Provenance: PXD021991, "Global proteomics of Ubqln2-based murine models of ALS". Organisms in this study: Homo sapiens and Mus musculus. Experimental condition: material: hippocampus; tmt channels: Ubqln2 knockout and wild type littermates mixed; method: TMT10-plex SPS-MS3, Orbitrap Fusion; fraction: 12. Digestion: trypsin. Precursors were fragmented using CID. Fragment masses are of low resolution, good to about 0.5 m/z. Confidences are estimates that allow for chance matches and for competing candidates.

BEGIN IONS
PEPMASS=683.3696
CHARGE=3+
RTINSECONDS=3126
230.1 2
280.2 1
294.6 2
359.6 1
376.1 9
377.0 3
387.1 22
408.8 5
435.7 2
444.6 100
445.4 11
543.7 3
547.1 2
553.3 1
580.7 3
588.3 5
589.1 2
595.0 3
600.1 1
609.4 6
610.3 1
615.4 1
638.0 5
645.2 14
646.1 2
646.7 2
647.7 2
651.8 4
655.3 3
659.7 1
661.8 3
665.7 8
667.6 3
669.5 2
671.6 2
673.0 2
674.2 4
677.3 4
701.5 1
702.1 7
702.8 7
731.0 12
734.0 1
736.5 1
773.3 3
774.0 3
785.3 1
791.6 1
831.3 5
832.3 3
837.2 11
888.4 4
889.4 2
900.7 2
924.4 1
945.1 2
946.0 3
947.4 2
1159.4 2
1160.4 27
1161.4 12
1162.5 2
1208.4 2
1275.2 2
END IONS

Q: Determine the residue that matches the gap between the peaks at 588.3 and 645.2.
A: A residue mass of 57.0, that of glycine (G), matches the observed gap of 56.9.

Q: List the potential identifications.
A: {"[TMT6plex]-K[TMT6plex]ADDPTMGEGPDK[TMT6plex]": 0.99}

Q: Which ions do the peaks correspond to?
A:
- 444.6: b4²⁺
- 1160.4: y9
- 387.1: b3²⁺
- 645.2: y4
- 731.0: b10²⁺
- 1161.4: y9 iso1
- 837.2: b12²⁺
- 376.1: y1
- 702.1: b9²⁺
- 609.4: b7²⁺
- 588.3: y3
- 831.3: y6
- 888.4: b4
- 677.3: precursor-H2O³⁺
- 377.0: y1 iso1
- 832.3: y6 iso1
- 580.7: y9²⁺
- 773.3: b3
- 543.7: b6²⁺
- 889.4: b4 iso1
- 589.1: y3 iso1
- 646.1: y4 iso1

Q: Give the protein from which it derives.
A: Syntaxin-binding protein 1 (STXBP1, P61764, Homo sapiens), residues 213 to 225.

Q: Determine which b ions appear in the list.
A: b3, b4, b6, b7, b9, b10 and b12.